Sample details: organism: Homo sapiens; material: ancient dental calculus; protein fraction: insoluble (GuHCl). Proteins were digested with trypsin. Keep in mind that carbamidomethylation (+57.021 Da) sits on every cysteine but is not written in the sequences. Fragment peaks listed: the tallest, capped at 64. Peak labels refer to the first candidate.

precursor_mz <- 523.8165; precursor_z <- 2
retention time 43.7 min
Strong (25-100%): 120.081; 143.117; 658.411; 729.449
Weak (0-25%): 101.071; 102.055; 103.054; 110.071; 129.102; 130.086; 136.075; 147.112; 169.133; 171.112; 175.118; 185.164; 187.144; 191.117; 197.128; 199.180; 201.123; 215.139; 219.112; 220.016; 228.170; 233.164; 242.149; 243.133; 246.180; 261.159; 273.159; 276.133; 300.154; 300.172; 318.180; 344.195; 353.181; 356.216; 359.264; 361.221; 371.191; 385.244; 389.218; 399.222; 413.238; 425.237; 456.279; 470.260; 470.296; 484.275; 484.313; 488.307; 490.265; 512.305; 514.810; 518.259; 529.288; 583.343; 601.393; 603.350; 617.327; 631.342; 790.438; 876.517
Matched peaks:
147.112,y1
246.180,y2
359.264,y3
488.307,y4
601.393,y5
658.411,y6
729.449,y7
876.517,y8
171.112,b2
318.180,b3
389.218,b4
129.102,y1-18
130.086,y1-17
228.170,y2-18
470.296,y4-18
300.172,b3-18
143.117,a2
361.221,a4
514.810,p-18(2+)
191.117,int. FA-28
215.139,int. IE-28
219.112,int. FA
233.164,int. LF-28
242.149,int. AGI
243.133,int. IE
261.159,int. LF
276.133,int. FAG
300.154,int. GIE
356.216,int. IEI
371.191,int. AGIE
413.238,int. GIEI
102.055,imm(E)
120.081,imm(F)
Best candidate: GLFAGIEIVK (0.99)
Molecular formula: C50H83N11O13; Share of listed intensity explained: 85%; Cleavages seen: 8 of 9; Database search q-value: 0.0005; Measured neutral mass: 1045.618 Da; Stretches of unproven order: G1-L2